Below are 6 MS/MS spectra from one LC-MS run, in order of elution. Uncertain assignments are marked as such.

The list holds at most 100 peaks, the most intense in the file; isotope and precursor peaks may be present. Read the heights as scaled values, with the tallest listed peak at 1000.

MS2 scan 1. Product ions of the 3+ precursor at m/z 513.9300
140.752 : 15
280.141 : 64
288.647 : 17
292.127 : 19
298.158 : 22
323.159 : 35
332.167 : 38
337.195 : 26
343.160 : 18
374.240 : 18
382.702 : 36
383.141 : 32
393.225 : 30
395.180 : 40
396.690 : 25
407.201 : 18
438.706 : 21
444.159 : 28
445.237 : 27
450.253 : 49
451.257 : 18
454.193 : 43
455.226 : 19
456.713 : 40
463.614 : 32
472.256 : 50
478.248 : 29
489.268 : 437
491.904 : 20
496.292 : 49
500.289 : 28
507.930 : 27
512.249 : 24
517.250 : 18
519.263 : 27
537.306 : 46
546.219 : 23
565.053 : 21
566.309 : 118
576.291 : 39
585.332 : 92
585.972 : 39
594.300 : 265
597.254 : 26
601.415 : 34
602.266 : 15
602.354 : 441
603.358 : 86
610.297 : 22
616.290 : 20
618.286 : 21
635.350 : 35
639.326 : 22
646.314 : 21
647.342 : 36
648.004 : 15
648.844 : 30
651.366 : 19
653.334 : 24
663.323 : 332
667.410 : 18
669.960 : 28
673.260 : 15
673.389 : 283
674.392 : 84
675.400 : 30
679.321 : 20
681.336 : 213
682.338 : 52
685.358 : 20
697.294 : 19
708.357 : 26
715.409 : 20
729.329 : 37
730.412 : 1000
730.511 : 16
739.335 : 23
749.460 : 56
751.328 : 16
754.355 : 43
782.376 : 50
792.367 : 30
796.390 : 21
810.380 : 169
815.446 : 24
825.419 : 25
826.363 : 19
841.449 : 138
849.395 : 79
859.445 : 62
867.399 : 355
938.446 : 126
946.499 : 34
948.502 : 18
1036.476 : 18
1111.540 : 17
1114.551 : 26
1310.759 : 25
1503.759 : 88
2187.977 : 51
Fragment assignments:
730.412: y7
602.354: y5
489.268: y4
867.399: b10
663.323: b8-H2O
673.389: y6
594.300: b7
681.336: b8
810.380: b9
841.449: y8-H2O
938.446: b11
566.309: a7
585.332: y5-NH3
603.358: y5 M+1
674.392: y6 M+1
849.395: b10-H2O
280.141: b3
859.445: y8
682.338: b8 M+1
450.253: b5
576.291: b7-H2O
332.167: b8-H2O++
946.499: y9
792.367: b9-H2O
393.225: b4
675.400: y6 M+2
519.263: b6-H2O
507.930: precursor-H2O+++
337.195: y6++
396.690: b9-H2O++
653.334: a8
374.240: y3
343.160: int. LN(+0.98)N
451.257: b5 M+1
517.250: b12-H2O++
288.647: b7-H2O++
Putative peptide: AHAIGSGSEGALN(+0.98)NLK
Match confidence: 80%
Other contenders: AHAIGSGSEGALNN(+0.98)LK - 20%
Localization is not certain.

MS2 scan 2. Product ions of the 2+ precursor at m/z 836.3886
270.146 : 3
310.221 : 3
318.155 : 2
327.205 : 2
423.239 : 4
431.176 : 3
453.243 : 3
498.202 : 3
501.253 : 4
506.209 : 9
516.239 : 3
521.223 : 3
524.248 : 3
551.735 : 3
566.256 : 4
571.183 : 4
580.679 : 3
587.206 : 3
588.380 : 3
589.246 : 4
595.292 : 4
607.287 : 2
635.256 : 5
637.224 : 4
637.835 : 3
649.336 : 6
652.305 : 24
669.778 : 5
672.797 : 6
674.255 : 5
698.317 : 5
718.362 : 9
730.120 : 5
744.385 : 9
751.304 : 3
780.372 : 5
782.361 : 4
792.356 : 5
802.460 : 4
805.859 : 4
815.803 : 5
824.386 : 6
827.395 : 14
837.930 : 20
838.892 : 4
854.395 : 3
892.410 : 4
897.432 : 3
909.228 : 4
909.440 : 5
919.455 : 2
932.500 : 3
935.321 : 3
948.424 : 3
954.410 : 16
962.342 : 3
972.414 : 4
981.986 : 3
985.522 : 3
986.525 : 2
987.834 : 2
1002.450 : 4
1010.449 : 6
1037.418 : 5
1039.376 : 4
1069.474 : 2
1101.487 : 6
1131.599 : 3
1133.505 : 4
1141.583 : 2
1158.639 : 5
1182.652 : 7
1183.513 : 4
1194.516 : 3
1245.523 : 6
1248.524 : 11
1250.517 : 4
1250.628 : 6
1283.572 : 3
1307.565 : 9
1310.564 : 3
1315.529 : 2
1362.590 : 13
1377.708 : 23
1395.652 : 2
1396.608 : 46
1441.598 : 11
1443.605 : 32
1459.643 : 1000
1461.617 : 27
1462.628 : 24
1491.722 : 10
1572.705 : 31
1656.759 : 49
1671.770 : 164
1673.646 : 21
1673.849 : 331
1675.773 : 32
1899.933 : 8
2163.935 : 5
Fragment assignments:
1459.643: y12
1671.770: precursor
1396.608: b12
1572.705: y13
652.305: y6
954.410: y8
827.395: precursor-H2O++
1441.598: y12-H2O
1248.524: y10
718.362: b6
780.372: y7
423.239: y3
892.410: b7
595.292: y5
1002.450: b8-H2O
Putative peptide: VIPNFM(+15.99)C(+71.04)QGGDFTR
Match confidence: 40%
Other contenders: n/a

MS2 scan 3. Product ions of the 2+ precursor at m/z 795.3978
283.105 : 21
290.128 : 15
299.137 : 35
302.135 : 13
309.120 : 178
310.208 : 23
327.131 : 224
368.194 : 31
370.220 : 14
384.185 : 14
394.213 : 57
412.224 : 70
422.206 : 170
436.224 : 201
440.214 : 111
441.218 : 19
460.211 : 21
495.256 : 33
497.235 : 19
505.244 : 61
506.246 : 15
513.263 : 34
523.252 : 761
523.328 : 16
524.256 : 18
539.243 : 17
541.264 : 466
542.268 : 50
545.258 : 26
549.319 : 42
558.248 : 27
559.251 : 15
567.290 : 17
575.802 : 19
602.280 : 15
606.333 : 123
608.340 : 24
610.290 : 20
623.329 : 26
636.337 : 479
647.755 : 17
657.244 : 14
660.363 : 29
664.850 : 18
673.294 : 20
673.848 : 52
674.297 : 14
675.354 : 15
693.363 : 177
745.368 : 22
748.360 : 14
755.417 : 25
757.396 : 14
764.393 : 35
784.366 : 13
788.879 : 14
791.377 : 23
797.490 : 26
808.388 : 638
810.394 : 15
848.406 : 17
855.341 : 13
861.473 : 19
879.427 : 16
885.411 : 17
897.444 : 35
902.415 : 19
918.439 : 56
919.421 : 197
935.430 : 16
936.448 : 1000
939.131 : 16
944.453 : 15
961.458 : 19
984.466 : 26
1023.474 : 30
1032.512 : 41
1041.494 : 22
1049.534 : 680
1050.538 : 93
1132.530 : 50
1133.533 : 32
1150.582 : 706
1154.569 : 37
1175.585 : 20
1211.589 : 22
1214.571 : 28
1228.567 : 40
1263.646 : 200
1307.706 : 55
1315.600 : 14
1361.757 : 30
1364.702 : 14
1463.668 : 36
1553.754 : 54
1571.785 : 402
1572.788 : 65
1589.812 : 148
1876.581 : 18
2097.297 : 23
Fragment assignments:
936.448: y9
523.252: b6-H2O
1150.582: y11
1049.534: y10
808.388: y8
636.337: b7-H2O
541.264: b6
327.131: b4
436.224: y4
1263.646: y12
919.421: y9-NH3
309.120: b4-H2O
693.363: y7
422.206: b5-H2O
606.333: y6
440.214: b5
1050.538: y10 M+1
918.439: y9-H2O
673.848: y13-H2O++
542.268: b6 M+1
549.319: y5
1032.512: y10-NH3
1154.569: b12
897.444: b9
764.393: b8-H2O
299.137: a4
1023.474: b11-H2O
984.466: b10
623.329: y12-H2O++
791.377: y8-NH3
1041.494: b11
1211.589: b13
460.211: y9-NH3++
575.802: y11++
441.218: b5 M+1
524.256: b6-H2O M+1
567.290: y11-NH3++
879.427: b9-H2O
675.354: y7-H2O
1364.702: y13
Putative peptide: AN(-17.03)GTLTIQDSGIGMTK
Match confidence: 70%
Other contenders: n/a

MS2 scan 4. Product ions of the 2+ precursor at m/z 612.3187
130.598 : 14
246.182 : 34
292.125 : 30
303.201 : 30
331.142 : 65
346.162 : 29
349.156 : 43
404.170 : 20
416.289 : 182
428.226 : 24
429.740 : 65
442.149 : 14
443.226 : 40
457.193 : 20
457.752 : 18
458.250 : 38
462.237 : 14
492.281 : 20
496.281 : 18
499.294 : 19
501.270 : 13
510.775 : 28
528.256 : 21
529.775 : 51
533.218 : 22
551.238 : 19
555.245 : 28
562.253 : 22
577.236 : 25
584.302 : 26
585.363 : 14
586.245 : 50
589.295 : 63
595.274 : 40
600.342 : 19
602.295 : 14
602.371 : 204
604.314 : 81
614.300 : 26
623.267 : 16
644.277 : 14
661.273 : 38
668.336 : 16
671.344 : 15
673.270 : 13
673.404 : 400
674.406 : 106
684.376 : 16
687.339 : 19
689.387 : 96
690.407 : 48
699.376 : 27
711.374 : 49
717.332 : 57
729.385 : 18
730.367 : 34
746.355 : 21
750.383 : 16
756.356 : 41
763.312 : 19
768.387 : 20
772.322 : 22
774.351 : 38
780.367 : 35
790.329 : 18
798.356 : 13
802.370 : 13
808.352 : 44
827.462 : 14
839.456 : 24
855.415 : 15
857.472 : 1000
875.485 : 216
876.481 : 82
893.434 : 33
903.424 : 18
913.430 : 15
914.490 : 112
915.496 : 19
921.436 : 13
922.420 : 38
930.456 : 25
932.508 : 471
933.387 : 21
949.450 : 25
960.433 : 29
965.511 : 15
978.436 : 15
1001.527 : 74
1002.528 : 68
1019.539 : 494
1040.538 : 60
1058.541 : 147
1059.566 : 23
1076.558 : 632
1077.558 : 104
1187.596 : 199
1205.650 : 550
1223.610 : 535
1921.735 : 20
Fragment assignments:
1076.558: y10
1019.539: y9
932.508: y8
673.404: y6
875.485: y7
602.371: y5
416.289: y4
1058.541: y10-H2O
674.406: y6 M+1
1077.558: y10 M+1
876.481: y7 M+1
1001.527: y9-H2O
1002.528: y9-H2O M+1
331.142: b4-H2O
429.740: y7-NH3++
529.775: y10-H2O++
808.352: b7
349.156: b4
458.250: y8-NH3++
246.182: y2
893.434: a8
303.201: y3
292.125: b3
960.433: b9-H2O
533.218: b5-H2O
551.238: b5
790.329: b7-H2O
903.424: b8-H2O
978.436: b9
501.270: y9-H2O++
921.436: b8
Putative peptide: FGSGW(+15.99)AWLGVK
Match confidence: 75%
Other contenders: n/a

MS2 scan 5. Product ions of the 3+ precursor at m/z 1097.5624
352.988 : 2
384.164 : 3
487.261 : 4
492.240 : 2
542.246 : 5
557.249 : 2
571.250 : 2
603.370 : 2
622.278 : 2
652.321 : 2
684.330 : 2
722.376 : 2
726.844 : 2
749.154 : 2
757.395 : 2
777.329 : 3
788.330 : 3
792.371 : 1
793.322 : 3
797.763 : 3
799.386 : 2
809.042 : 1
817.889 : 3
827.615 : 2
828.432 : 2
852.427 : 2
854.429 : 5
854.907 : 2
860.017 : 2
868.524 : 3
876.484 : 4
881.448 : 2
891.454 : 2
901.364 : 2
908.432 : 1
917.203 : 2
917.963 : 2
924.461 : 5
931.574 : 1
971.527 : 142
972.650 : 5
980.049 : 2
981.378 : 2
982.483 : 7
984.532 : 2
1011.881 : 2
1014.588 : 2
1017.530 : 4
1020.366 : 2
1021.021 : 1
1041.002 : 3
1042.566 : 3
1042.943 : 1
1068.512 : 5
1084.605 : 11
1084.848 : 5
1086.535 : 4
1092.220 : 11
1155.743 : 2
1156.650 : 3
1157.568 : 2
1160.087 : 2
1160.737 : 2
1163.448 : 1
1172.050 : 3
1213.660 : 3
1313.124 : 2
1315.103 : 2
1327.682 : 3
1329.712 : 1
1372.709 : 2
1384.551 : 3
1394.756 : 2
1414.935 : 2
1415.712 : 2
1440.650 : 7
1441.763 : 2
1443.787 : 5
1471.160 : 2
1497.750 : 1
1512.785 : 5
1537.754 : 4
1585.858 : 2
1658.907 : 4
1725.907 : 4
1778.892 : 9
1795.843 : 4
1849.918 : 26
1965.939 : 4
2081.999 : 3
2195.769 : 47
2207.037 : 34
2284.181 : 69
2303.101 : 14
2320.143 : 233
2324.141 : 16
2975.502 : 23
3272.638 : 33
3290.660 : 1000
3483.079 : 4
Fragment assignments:
3290.660: precursor
2320.143: b23
971.527: y9
2207.037: b22
1849.918: b18
2975.502: y29
2303.101: b23-NH3
1084.605: y10
1778.892: b17
982.483: b19++
1512.785: y15
854.429: b16++
1068.512: b21++
1725.907: y18
876.484: b8
1327.682: y13
1441.763: y14
Putative peptide: LSDPLPRPYPNDEAAAAANN(+0.98)GAIPPDLSLMAK
Match confidence: 45%
Other contenders: LSDPLPRPYPNDEAAAAAN(+0.98)NGAIPPDLSLMAK - 10%
Localization is not certain.

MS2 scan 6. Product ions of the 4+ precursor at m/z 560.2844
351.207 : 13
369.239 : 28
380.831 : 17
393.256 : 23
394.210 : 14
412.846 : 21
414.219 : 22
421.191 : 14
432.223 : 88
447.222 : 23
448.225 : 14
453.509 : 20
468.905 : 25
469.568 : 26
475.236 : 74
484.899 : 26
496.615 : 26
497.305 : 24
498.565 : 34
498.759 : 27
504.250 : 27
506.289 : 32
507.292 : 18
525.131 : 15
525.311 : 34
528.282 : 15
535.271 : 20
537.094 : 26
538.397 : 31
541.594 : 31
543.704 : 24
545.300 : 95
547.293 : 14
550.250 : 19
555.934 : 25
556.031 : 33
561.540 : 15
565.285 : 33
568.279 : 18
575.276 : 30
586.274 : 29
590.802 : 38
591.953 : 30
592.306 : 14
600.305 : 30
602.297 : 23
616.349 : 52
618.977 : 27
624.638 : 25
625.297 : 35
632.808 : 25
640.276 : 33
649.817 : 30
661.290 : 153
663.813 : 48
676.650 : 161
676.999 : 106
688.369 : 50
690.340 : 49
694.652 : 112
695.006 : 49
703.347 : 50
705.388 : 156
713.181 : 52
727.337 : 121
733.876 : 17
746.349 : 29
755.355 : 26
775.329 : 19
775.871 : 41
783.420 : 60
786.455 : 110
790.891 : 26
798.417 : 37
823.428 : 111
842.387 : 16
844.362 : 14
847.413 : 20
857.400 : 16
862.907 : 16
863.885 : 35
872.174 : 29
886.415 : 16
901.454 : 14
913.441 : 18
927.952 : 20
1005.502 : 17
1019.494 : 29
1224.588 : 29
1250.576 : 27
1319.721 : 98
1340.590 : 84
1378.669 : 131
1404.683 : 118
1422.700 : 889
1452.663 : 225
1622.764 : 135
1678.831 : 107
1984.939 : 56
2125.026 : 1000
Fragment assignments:
2125.026: y20
1422.700: y13
1452.663: b14
1622.764: b16
1404.683: y13-H2O
786.455: y7
545.300: y4
432.223: y3
616.349: y5
688.369: b7
703.347: y13-NH3++
775.871: y14++
798.417: b8-H2O
525.311: b6
556.031: precursor-NH3++++
1224.588: y11
497.305: a6
1005.502: y19-H2O++
857.400: y15++
528.282: y4-NH3
351.207: b4-H2O
Putative peptide: IPSAVGYQPTLATDLGALQER, carrying a calcium ion in place of two protons (+37.947 Da) at an undetermined site
Match confidence: 40%
Other contenders: n/a

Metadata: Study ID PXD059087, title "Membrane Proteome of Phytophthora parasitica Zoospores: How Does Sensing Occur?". Sample from Phytophthora nicotianae. Sample conditions: material: zoospore flagella membrane fraction; time: zoospore stage; medium: V8 liquid medium, then 2% water agar for 7 days, zoospores released in water; extract: membrane-enriched (Mem-PER), SDS-PAGE gel band in-gel tryptic digest. Protein cleavage by trypsin. MS instrument: timsTOF Pro.